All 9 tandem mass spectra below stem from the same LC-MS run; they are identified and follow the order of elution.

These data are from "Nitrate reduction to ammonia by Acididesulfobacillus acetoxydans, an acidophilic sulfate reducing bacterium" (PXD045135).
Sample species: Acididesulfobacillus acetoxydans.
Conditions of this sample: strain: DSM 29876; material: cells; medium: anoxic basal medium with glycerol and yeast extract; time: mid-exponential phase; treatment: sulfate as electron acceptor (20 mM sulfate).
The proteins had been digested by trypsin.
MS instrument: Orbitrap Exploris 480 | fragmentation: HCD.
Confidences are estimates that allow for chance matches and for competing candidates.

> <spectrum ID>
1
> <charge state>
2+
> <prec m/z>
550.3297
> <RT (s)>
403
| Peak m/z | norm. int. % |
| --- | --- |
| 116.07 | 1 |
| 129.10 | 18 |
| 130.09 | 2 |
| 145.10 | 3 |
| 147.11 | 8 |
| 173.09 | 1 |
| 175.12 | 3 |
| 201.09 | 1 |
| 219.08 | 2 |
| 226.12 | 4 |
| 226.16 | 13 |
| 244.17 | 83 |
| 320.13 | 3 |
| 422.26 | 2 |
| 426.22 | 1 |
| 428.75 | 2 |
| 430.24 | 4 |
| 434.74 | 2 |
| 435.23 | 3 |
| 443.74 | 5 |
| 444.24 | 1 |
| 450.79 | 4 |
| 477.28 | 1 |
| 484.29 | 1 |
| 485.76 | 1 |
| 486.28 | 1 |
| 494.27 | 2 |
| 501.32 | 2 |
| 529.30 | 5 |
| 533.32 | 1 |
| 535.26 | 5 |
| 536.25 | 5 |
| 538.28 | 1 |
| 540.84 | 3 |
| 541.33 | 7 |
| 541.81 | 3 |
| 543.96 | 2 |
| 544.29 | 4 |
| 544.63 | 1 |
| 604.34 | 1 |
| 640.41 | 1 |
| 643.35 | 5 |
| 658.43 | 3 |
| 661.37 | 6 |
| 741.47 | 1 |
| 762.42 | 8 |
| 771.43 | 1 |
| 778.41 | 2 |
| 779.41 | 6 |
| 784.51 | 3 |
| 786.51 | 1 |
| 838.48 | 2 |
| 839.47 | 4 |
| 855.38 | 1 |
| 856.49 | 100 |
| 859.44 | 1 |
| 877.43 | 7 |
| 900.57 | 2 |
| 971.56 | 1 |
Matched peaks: y1 147.11 | y2 244.17 | b5 640.41 | b6 741.47 | b7 856.49 | b7++ 428.75 | b8++ 477.28 | y1-H2O 129.10 | y1-NH3 130.09 | y2-H2O 226.16 | b7-H2O 838.48 | b7-NH3 839.47 | parent-H2O++ 541.33 | parent-NH3++ 541.81
Ranked matches:
* LREKLTDPK, fairly confident
PTMs: none
Monoisotopic mass: 1098.6397 Da
Explained intensity: 66%
Protein match: Stage 0 sporulation protein A homolog (DEACI_3348, A0A8S0W9K8)
Organism: Acididesulfobacillus acetoxydans
Observed mass: 1098.645 Da

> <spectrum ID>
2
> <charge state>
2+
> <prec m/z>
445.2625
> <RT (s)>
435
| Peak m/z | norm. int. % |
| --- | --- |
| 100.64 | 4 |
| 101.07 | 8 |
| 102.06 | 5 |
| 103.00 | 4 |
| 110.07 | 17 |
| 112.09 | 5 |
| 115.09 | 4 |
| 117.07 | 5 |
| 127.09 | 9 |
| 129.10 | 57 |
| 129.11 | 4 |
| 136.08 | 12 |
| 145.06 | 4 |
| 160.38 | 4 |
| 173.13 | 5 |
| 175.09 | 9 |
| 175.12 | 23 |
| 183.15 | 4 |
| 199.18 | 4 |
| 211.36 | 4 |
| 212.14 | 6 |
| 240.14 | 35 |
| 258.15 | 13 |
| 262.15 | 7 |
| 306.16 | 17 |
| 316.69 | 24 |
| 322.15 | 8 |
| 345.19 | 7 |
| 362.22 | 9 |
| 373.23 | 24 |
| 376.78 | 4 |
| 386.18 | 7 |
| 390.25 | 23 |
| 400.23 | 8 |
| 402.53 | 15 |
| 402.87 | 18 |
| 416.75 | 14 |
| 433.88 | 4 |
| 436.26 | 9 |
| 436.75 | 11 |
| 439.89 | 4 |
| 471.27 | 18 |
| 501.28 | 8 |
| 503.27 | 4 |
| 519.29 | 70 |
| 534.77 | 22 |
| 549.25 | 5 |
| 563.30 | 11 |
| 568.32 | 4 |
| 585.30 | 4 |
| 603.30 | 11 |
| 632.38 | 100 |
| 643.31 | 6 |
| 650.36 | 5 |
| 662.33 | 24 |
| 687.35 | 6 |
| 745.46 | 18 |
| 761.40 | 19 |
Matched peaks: y1 175.12 | y2 262.15 | y3 390.25 | y4 519.29 | y5 632.38 | y5++ 316.69 | y6 745.46 | y6++ 373.23 | y7++ 416.75 | b2 145.06 | b3 258.15 | y4-H2O 501.28 | b3-H2O 240.14 | a2 117.07 | parent-H2O++ 436.26 | parent-NH3++ 436.75 | Imm-E 102.06 | Imm-R-NH3 112.09 | Imm-R 129.11
Ranked matches:
* GSILEKSR, confident
PTMs: none
Monoisotopic mass: 888.5029 Da
Explained intensity: 51%
Protein match: Ferredoxin (DEACI_1613, A0A8S0X4P3)
Organism: Acididesulfobacillus acetoxydans
Observed mass: 888.510 Da

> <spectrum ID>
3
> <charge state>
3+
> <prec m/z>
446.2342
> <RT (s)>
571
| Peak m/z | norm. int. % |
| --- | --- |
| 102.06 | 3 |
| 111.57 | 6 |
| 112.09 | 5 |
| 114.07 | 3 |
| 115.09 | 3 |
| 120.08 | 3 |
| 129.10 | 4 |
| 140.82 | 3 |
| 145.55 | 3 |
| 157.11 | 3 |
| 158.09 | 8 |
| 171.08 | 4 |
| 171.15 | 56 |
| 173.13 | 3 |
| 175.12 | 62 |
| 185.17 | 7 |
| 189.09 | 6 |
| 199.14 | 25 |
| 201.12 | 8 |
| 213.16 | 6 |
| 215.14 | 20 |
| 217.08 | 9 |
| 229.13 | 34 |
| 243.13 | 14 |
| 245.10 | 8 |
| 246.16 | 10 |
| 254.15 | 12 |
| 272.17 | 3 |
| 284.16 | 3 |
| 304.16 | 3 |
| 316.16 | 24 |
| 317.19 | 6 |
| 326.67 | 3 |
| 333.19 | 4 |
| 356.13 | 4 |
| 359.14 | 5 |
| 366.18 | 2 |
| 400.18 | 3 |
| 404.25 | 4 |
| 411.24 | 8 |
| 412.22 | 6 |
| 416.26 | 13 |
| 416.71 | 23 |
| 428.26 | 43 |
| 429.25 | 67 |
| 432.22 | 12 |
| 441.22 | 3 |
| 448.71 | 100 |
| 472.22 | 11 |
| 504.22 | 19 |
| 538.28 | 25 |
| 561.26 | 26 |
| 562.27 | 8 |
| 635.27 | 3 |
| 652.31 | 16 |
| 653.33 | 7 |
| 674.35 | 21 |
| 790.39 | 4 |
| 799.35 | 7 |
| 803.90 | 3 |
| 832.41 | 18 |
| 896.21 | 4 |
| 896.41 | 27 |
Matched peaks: y1 175.12 | y2 304.16 | y3 441.22 | y4 538.28 | y5 652.31 | y6 799.35 | y6++ 400.18 | y7 896.41 | y7++ 448.71 | b2 199.14 | y1-H2O 157.11 | y1-NH3 158.09 | y7-CH4SO 832.41 | y7-CH4SO++ 416.71 | y8-H2O++ 504.22 | y9-NH3++ 561.26 | a2 171.15 | int VL-CO 185.17 | int VL 213.16 | int LE-CO 215.14 | int LE 243.13 | int PM(+15.99) 245.10 | int PM(+15.99)N 359.14 | Imm-E 102.06 | Imm-R-NH3 112.09
Ranked matches:
* VVLEPM(+15.99)NPHER, fairly confident
PTMs: oxidation on M6
Monoisotopic mass: 1335.6605 Da
Explained intensity: 57%
Protein match: RNA-binding protein KhpB (khpB, A0A8S0W1S5)
Organism: Acididesulfobacillus acetoxydans
Observed mass: 1335.681 Da

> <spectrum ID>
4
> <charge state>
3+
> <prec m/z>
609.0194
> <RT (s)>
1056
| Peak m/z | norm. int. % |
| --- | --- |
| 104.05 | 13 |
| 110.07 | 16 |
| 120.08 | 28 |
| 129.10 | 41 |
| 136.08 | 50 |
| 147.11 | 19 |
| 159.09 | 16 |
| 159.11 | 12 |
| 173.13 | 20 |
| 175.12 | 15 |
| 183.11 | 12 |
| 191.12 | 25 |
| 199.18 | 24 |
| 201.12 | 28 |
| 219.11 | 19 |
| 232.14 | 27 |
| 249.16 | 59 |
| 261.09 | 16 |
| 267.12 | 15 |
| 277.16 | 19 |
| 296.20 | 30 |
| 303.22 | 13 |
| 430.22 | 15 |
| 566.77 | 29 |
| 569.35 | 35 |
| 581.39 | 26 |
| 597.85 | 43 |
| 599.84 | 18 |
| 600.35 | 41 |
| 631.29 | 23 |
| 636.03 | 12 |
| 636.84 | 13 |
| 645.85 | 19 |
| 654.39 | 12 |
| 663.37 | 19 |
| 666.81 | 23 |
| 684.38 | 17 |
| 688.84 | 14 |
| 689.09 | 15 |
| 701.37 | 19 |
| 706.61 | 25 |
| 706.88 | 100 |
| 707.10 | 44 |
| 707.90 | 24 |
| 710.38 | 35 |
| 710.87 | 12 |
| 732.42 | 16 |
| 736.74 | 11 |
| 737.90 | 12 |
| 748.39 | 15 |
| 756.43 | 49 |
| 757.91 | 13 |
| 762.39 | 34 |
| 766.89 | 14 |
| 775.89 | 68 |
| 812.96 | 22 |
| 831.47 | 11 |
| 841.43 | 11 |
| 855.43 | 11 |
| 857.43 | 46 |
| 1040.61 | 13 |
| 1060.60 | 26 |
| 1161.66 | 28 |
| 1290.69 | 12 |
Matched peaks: y1 147.11 | y2 303.22 | y9 1040.61 | y10++ 569.35 | y11++ 597.85 | y12++ 663.37 | y13++ 706.88 | y14++ 756.43 | y15++ 812.96 | b2 201.12 | y1-H2O 129.10 | b2-H2O 183.11 | b3-H2O 296.20 | a2 173.13 | Imm-M 104.05
Ranked matches:
* VTIVSMGPPQAKEALRK, confident
PTMs: none
Monoisotopic mass: 1824.0291 Da
Explained intensity: 29%
Protein match: Electron transfer flavoprotein small subunit (DEACI_2541, A0A8S0WZA0)
Organism: Acididesulfobacillus acetoxydans
Observed mass: 1824.036 Da

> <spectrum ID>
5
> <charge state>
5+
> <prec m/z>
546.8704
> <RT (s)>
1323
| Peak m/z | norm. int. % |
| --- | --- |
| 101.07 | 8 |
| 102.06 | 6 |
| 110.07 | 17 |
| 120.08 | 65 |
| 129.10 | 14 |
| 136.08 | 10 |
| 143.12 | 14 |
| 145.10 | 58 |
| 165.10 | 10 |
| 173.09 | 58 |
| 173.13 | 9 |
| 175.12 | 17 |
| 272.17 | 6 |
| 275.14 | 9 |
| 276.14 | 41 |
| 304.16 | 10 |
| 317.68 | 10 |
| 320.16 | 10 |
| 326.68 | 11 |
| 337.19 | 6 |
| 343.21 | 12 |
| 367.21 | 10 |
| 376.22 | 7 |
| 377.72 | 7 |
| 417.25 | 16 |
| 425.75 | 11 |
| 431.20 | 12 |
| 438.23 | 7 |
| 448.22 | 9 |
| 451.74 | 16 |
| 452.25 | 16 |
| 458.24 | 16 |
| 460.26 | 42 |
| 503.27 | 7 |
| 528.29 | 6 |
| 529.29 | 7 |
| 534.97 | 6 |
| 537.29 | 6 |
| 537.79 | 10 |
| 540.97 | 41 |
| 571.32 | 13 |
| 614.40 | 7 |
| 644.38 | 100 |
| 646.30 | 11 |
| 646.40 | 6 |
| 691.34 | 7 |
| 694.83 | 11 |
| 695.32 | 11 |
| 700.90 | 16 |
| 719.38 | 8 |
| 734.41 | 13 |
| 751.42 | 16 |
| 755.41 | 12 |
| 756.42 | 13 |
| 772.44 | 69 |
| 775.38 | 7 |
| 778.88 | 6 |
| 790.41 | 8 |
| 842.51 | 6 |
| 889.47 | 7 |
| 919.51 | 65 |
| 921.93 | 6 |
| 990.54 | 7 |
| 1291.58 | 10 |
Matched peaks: y1 175.12 | y2 272.17 | y3 343.21 | y4 458.24 | y5 571.32 | y7 775.38 | b10 1291.58 | b10++ 646.30 | b10+++ 431.20 | b11++ 694.83 | b13++ 778.88 | b17++ 921.93 | Imm-E 102.06 | Imm-H 110.07 | b11++ isotope 695.32
Ranked matches:
* TRIHDTEHWDPPATGAGIGM(+15.99)IDAPR, fairly confident
PTMs: oxidation on M20
Monoisotopic mass: 2729.2980 Da
Explained intensity: 15%
Protein match: Ferredoxin hydrogenase (DEACI_0833, A0A8S0WWC6)
Organism: Acididesulfobacillus acetoxydans
Observed mass: 2729.316 Da
Probable co-eluting peptide: TAFQVQLER (2+), giving b2 173.09 | y2 304.16 | b3 320.16 | y3 417.25 | b4 448.22 | y5 644.38 | y6 772.44 | y7 919.51 | y8 990.54

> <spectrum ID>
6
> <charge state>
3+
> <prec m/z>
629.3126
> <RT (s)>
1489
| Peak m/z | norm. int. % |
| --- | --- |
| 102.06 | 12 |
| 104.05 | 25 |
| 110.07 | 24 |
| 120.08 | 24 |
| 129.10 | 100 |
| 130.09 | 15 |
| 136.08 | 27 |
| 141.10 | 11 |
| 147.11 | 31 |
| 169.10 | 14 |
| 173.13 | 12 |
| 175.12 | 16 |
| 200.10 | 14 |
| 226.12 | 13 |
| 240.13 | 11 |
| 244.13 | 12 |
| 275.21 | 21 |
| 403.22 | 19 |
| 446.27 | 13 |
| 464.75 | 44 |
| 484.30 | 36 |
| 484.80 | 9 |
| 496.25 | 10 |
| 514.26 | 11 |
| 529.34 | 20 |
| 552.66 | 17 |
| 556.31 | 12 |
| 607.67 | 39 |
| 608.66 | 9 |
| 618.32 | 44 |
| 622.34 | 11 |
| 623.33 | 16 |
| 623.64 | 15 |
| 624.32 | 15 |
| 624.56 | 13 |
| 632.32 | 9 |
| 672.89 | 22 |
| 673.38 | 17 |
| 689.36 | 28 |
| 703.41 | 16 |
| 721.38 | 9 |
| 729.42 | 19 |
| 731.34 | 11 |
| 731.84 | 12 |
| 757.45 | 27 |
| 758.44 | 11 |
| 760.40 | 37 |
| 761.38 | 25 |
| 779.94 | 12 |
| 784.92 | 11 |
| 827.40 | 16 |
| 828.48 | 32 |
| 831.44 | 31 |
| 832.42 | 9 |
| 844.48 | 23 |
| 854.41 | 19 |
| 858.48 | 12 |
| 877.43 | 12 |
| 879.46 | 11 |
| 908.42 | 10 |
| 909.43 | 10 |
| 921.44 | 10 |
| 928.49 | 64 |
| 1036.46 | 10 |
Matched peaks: y1 175.12 | y4 446.27 | y6 618.32 | y7 689.36 | y8 760.40 | y9 831.44 | y10 928.49 | y10++ 464.75 | b2 200.10 | b9 827.40 | int PAA 240.13 | Imm-E 102.06 | Imm-M 104.05
Ranked matches:
* AQAGEALEGMPAAAGDSLAR, fairly confident
PTMs: none
Monoisotopic mass: 1884.9000 Da
Explained intensity: 28%
Protein match: Valine--tRNA ligase (valS, A0A8S0XA20)
Organism: Acididesulfobacillus acetoxydans
Observed mass: 1884.916 Da

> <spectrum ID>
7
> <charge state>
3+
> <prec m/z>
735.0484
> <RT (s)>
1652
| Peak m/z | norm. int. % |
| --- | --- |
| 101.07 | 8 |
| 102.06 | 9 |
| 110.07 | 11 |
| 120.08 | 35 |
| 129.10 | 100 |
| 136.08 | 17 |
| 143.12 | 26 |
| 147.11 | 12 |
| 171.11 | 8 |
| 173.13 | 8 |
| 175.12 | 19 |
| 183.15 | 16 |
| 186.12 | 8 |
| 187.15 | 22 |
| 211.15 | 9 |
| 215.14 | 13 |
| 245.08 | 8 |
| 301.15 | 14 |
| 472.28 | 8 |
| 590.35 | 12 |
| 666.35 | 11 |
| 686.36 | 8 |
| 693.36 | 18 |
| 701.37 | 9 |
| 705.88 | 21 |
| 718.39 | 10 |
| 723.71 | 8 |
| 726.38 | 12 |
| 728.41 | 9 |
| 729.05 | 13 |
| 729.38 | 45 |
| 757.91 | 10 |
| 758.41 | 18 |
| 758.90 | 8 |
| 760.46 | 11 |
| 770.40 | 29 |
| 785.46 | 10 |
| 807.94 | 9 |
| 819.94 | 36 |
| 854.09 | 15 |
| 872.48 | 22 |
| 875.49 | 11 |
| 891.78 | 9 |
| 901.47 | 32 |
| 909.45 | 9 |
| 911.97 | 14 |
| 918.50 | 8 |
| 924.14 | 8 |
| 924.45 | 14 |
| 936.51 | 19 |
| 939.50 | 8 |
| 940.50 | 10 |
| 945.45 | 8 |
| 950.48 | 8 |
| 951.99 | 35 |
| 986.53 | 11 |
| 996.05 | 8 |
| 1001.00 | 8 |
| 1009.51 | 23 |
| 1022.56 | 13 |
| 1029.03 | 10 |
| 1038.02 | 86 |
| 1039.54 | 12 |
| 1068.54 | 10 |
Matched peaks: y1 175.12 | y8 936.51 | y13++ 705.88 | y14++ 770.40 | y15++ 819.94 | y16++ 901.47 | y17++ 951.99 | y18++ 1009.51 | y19++ 1038.02 | b2 186.12 | b3 301.15 | y18-NH3++ 1001.00 | y19-H2O++ 1029.03 | parent-H2O+++ 729.05 | parent-NH3+++ 729.38 | Imm-E 102.06 | Imm-F 120.08 | Imm-Y 136.08
Ranked matches:
* KGDTYVEFGGGRTTAFELVR, fairly confident
PTMs: none
Monoisotopic mass: 2202.1069 Da
Explained intensity: 43%
Protein match: CO-methylating acetyl-CoA synthase (DEACI_1304, A0A8S0WGF2)
Organism: Acididesulfobacillus acetoxydans
Observed mass: 2202.123 Da
Probable co-eluting peptide: GLPLAYNKDMQEDKESVFDAVDTVKK (4+), giving y1 147.11 | b2 171.11 | y5 590.35 | y7 760.46 | y8 875.49 | y9 1022.56

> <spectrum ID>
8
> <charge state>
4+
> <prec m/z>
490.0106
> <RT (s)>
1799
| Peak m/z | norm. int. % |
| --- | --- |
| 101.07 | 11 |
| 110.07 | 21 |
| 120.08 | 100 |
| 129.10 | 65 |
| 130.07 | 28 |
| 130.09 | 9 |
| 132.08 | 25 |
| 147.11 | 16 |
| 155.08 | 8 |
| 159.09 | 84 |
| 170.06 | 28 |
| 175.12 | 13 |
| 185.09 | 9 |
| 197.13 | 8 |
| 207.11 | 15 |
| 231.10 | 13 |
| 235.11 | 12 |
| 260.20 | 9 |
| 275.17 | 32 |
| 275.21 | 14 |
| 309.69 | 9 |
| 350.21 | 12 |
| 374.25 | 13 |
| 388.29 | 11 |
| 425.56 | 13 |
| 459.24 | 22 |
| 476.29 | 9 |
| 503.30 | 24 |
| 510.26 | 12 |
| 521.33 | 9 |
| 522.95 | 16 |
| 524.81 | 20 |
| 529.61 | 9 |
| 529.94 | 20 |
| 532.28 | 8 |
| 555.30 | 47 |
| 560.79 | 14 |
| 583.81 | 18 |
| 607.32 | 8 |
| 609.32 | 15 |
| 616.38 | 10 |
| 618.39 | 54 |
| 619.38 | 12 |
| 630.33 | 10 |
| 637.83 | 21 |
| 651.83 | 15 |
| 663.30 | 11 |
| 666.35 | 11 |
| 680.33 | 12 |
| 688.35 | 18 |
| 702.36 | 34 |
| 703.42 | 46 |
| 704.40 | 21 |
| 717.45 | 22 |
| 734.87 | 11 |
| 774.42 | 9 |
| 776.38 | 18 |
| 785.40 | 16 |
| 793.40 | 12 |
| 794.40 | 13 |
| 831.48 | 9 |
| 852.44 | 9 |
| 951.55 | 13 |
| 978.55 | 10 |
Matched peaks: y1 175.12 | y3 374.25 | y4 503.30 | y5 616.38 | y6 703.42 | y7 831.48 | y8 978.55 | y13+++ 529.61 | b6 680.33 | b7 793.40 | y13-NH3++ 785.40 | Imm-Q 101.07 | Imm-H 110.07 | Imm-F 120.08 | Imm-W 159.09
Ranked matches:
* WLAHDGLWFQSIEKAR, confident
PTMs: none
Monoisotopic mass: 1956.0006 Da
Explained intensity: 31%
Protein match: Cytosolic protein (DEACI_0978, A0A8S0W9E1)
Organism: Acididesulfobacillus acetoxydans
Observed mass: 1956.013 Da

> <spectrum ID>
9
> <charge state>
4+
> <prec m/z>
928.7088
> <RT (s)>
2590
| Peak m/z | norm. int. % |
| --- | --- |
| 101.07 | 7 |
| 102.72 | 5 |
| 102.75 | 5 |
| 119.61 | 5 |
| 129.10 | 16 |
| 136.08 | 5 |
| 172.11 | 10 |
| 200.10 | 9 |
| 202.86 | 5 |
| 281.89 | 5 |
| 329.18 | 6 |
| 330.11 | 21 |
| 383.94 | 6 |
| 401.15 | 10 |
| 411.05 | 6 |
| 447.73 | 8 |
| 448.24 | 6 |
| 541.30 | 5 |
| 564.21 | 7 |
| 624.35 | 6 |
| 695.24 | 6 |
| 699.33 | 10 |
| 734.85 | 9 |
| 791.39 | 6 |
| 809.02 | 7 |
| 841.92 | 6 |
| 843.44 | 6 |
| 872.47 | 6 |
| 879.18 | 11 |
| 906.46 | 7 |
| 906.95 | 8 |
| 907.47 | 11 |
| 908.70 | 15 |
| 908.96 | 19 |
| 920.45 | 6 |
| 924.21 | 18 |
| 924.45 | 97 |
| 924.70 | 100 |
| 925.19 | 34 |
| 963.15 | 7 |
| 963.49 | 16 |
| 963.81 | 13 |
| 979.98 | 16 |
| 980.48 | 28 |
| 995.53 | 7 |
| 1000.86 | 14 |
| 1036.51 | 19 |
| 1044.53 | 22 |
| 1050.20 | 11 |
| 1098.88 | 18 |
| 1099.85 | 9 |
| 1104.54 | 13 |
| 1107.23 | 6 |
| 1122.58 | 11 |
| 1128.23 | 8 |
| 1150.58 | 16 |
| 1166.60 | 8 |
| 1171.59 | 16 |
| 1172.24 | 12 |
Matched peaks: y8++ 447.73 | y12++ 699.33 | y13++ 734.85 | y14++ 791.39 | y15++ 841.92 | y17++ 979.98 | y18++ 1036.51 | y22+++ 843.44 | y25+++ 963.15 | y26+++ 1000.86 | y27+++ 1044.53 | y28+++ 1098.88 | y30+++ 1171.59 | b2 200.10 | b3-NH3 330.11 | b4-NH3 401.15 | b5-NH3 564.21 | b6-NH3 695.24 | a1 101.07 | a2 172.11 | parent-H2O++++ 924.21 | parent-NH3++++ 924.45 | Imm-Y 136.08 | parent-NH3++++ isotope 924.70 | y17++ isotope 980.48
Ranked matches:
* QAM(+15.99)AYMLDEDTVKKLFETIAPQYDGRQGGYTR, fairly confident
PTMs: oxidation on M3
Monoisotopic mass: 3710.7709 Da
Explained intensity: 59%
Protein match: Large ribosomal subunit protein bL17 (rplQ, A0A8S0W6V1)
Organism: Acididesulfobacillus acetoxydans
Observed mass: 3710.806 Da